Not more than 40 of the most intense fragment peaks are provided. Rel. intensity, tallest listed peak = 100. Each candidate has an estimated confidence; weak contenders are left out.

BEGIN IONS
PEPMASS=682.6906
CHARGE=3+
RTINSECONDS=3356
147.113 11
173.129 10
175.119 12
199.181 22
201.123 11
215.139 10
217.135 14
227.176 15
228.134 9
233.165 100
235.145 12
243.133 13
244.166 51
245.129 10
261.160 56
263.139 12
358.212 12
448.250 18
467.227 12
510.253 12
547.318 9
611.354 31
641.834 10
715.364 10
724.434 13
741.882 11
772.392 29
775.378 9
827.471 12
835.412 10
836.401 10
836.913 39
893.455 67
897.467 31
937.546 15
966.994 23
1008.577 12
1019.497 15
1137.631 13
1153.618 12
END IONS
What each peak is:
147.113,y1
244.166,y2
358.212,y3
897.467,y8
1153.618,y11
641.834,y12++
715.364,y13++
772.392,y14++
836.913,y15++
966.994,y17++
261.160,b2
233.165,a2
215.139,int. IE-CO
228.134,int. LN
243.133,int. IE
Peptide: IFIENFEGAKPDDVLNPK (prob. 99%)
Modifications: none
Chemical formula: C94H144N22O29
Calculated monoisotopic mass: 2045.0470 Da
Precursor error: +1.5 ppm
Share of listed intensity explained: 52%
Species: Psylliodes chrysocephalus
Neutral mass: 2045.050 Da

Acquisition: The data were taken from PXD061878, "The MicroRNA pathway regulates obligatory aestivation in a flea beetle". organism=Psylliodes chrysocephalus. Sample details: material: whole body, adult females (pool of 4). Proteolysis was carried out with trypsin. Fragmentation by HCD; spectra measured on Q Exactive.